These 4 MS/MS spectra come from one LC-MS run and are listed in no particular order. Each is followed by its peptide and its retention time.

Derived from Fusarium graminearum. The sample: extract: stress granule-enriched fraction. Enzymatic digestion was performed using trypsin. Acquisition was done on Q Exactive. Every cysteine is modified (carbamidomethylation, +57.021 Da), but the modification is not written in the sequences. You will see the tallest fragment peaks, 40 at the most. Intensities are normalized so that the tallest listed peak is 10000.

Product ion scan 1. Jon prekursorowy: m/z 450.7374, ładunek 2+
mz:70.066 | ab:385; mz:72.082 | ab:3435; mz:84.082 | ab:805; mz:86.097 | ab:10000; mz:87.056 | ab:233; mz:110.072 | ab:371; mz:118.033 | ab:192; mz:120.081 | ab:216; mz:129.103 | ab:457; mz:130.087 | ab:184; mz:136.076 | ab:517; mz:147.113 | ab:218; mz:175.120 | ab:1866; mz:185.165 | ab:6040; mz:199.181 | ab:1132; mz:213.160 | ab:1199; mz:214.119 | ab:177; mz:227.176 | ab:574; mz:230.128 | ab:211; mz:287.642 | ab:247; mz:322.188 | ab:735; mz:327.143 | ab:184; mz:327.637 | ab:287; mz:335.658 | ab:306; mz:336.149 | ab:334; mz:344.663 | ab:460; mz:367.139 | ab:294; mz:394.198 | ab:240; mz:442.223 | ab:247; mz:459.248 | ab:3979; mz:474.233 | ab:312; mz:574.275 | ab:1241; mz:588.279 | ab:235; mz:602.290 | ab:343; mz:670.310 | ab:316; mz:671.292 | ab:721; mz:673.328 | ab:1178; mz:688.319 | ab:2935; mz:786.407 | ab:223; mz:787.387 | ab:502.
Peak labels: 175.120: y1 +R, 322.188: y2 +F, 459.248: y3 +H, 574.275: y4 +N(deam), 287.642: y4++, 688.319: y5 +N, 344.663: y5++, 787.387: y6 +V, 394.198: y6++, 213.160: b2 +LV, 671.292: y5-NH3, 336.149: y5-NH3++, 185.165: a2, 214.119: VN internal, 367.139: NN(deam)H internal, 72.082: immonium V, 86.097: immonium L/I, 87.056: immonium N, 110.072: immonium H, 120.081: immonium F
Assignment: LVNN(deam)HFR
Est. probability: 99%
tR = 17.3 min

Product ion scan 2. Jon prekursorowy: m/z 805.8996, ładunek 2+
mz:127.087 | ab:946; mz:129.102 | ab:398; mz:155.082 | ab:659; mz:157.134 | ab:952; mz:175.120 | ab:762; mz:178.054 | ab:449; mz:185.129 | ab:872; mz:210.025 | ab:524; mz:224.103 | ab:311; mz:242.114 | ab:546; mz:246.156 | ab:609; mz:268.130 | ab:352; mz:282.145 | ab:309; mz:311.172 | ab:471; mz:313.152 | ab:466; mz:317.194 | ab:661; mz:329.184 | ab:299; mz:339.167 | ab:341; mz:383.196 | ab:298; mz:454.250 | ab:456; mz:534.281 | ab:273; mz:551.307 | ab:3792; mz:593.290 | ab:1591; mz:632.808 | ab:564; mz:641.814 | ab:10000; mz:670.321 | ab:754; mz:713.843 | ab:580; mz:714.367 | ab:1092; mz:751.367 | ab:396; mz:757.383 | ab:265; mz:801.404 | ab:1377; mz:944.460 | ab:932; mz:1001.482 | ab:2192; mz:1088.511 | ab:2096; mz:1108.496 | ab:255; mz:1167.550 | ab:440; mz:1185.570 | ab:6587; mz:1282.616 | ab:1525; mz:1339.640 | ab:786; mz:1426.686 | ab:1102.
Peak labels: 175.120: y1 +R, 246.156: y2 +A, 317.194: y3 +A, 454.250: y4 +H, 551.307: y5 +P, 714.367: y6 +Y, 801.404: y7 +S, 944.460: y8 +E(me), 1001.482: y9 +G, 1088.511: y10 +S, 1185.570: y11 +P, 593.290: y11++, 1282.616: y12 +P, 641.814: y12++, 1339.640: y13 +G, 670.321: y13++, 1426.686: y14 +S, 713.843: y14++, 185.129: b2 +AL, 329.184: b4 +SG, 534.281: y5-NH3, 1167.550: y11-H2O, 632.808: y12-H2O++, 311.172: b4-H2O, 157.134: a2, 127.087: GP-CO internal, 155.082: GP internal, 224.103: SGP-H2O internal, 242.114: SGP internal, 282.145: PPS internal, 339.167: SGPP internal
Assignment: ALSGPPSGE(me)SYPHAAR
Est. probability: 90%
tR = 27.1 min

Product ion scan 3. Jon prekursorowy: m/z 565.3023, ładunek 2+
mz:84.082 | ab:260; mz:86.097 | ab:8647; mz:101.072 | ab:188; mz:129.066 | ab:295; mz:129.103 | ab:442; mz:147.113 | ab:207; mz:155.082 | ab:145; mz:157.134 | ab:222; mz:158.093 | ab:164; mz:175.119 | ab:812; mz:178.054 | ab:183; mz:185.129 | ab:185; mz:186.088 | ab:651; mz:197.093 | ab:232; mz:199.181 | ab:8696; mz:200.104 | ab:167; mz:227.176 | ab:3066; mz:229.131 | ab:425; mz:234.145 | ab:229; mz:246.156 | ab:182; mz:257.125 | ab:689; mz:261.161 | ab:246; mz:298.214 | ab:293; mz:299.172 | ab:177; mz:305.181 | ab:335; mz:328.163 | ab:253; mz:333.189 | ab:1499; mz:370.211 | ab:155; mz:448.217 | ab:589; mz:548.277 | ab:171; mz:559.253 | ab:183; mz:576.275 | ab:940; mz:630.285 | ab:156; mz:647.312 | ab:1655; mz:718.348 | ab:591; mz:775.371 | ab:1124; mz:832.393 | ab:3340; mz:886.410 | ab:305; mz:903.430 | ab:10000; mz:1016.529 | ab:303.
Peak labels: 175.119: y1 +R, 246.156: y2 +A, 333.189: y3 +S, 448.217: y4 +N(deam), 576.275: y5 +Q, 647.312: y6 +A, 718.348: y7 +A, 775.371: y8 +G, 832.393: y9 +G, 903.430: y10 +A, 227.176: b2 +LI, 298.214: b3 +A, 158.093: y1-NH3, 229.131: y2-NH3, 559.253: y5-NH3, 630.285: y6-NH3, 886.410: y10-NH3, 199.181: a2, 129.066: AG internal, 157.134: IA-CO internal, 185.129: IA internal, 186.088: AGG internal, 200.104: AQ internal, 257.125: AGGA internal, 299.172: IAGG internal, 328.163: GAAQ internal, 86.097: immonium L/I, 101.072: immonium Q
Assignment: LIAGGAAQN(deam)SAR
Est. probability: 99%
tR = 18.1 min

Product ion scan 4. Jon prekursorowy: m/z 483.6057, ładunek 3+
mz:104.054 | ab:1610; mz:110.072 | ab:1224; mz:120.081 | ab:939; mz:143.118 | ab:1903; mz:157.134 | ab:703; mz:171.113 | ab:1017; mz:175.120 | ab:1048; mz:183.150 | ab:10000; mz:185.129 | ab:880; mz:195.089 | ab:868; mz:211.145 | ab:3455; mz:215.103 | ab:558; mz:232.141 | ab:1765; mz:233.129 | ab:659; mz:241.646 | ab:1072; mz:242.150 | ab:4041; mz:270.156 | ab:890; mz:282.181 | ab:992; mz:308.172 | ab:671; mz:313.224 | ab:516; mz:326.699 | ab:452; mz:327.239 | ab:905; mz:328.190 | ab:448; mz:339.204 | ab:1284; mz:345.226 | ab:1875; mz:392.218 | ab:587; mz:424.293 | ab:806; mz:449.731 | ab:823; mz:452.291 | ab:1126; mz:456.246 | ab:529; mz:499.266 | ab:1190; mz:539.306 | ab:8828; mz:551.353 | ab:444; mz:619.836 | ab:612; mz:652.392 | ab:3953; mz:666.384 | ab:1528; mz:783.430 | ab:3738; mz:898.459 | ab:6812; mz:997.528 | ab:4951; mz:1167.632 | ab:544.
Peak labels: 175.120: y1 +R, 232.141: y2 +G, 345.226: y3 +L, 241.646: y4++ +H, 539.306: y5 +G, 270.156: y5++, 652.392: y6 +L, 326.699: y6++, 783.430: y7 +M, 392.218: y7++, 898.459: y8 +D, 449.731: y8++, 997.528: y9 +V, 499.266: y9++, 1167.632: y11 +GI, 619.836: y12++ +A, 211.145: b2 +PL, 282.181: b3 +A, 339.204: b4 +G, 452.291: b5 +I, 551.353: b6 +V, 666.384: b7 +D, 183.150: a2, 424.293: a5, 143.118: GI-CO internal, 157.134: LA-CO internal, 171.113: GI internal, 185.129: LA internal, 195.089: GH internal, 215.103: VD internal, 242.150: LAG internal, 308.172: LGH internal, 328.190: IVD internal, 104.054: immonium M, 110.072: immonium H
Assignment: PLAGIVDMLGHLGR
Est. probability: 99%
tR = 61.7 min